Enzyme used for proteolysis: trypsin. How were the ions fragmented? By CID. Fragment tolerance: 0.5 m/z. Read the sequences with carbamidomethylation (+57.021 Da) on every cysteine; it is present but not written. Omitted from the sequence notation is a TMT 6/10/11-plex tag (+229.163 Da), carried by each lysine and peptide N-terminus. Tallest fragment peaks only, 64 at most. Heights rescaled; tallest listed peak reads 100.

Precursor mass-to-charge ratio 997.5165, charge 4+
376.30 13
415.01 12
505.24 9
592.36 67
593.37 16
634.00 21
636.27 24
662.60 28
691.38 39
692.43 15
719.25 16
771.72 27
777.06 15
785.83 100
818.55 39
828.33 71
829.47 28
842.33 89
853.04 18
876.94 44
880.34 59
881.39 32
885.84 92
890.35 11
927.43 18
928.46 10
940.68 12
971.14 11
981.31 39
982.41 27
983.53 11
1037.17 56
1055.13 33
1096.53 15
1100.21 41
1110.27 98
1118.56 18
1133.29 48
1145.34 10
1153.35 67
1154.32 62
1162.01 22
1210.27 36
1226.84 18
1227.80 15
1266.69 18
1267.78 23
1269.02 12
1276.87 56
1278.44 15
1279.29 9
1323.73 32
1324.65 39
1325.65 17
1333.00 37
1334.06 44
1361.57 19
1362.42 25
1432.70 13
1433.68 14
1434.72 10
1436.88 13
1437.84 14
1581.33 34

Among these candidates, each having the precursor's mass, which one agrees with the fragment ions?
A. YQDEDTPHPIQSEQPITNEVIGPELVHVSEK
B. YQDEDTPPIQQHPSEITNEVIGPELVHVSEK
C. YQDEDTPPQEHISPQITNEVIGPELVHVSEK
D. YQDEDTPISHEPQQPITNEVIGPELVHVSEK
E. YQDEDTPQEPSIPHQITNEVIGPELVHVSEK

Answer: C
Matched b and y ions: 25 for A, 24 for B, 28 for C, 25 for D and 26 for E.

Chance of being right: 99%
Annotation: b(11)++ = 785.83 | b(13)++ = 885.84 | b(12)++ = 842.33 | y(5)+ = 828.33 | y(3)+ = 592.36 | y(19)++ = 1153.35 | b(5)+ = 880.34 | y(4)+ = 691.38 | b(6)+ = 981.31 | b(21)++ = 1333.00 | b(5)+ isotope = 881.39 | y(10)+ = 1323.73 | y(10)++ = 662.60 | y(5)+ isotope = 829.47 | b(6)+ isotope = 982.41 | b(3)+ = 636.27 | b(18)++ = 1162.01 | y(9)++ = 634.00 | b(22)++ = 1361.57 | b(19)++ = 1226.84 | y(9)+ = 1266.69 | y(6)+ = 927.43 | y(3)+ isotope = 593.37 | y(21)++ = 1278.44 | y(4)+ isotope = 692.43 | b(17)-NH3++ or b(17)-H2O++ = 1096.53 | y(11)+ isotope = 1437.84 | b(10)+ isotope = 1433.68 | y(11)+ = 1436.88 | b(10)+ = 1432.70 | y(1)+ = 376.30 | y(15)++ = 940.68 | y(6)+ isotope = 928.46 | y(2)+ = 505.24